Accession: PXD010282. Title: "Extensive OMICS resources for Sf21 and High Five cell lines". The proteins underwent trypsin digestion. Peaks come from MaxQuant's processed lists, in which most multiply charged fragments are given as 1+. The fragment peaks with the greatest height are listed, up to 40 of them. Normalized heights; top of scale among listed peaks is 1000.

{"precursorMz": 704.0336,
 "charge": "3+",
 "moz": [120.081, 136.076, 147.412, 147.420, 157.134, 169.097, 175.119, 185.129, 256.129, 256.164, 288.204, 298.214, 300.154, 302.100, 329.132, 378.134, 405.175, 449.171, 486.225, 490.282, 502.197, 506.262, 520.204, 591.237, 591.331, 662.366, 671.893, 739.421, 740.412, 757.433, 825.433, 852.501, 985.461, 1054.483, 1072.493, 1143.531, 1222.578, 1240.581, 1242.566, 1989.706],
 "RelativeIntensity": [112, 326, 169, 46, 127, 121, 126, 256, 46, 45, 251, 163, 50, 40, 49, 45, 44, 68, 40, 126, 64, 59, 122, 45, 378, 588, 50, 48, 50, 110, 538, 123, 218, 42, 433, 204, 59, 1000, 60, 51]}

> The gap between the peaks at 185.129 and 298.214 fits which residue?
The match is leucine or isoleucine (L/I): gap 113.085, residue mass 113.084.

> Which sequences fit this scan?
ALLLNMTLPASC(+57.02)YATMALR
Match confidence: 0.99
Next best: none

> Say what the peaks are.
136.08 is immonium Y | 157.13 is a2 | 169.10 is int PA | 175.12 is y1 | 185.13 is b2 | 256.13 is int PAS | 288.20 is y2 | 298.21 is b3 | 490.28 is y4 | 591.33 is y5 | 662.37 is y6 | 739.42 is b7-18 | 757.43 is b7 | 825.43 is y7 | 852.50 is b8-18 | 985.46 is y8 | 1054.48 is y9-18 | 1072.49 is y9 | 1143.53 is y10 | 1222.58 is y11-18 | 1240.58 is y11

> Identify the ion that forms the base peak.
m/z 1240.581 is due to y11, that is, the last 11 residues (PASCYATMALR), charge 1+.

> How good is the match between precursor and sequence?
Using the theoretical m/z of 704.0334, one obtains an error of +0.2 ppm.

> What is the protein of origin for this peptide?
SFRICE_003099 (SFRICE_003099, A0A2H1V0S4, Spodoptera frugiperda), residues 669 to 687 (shared; other genes: 2).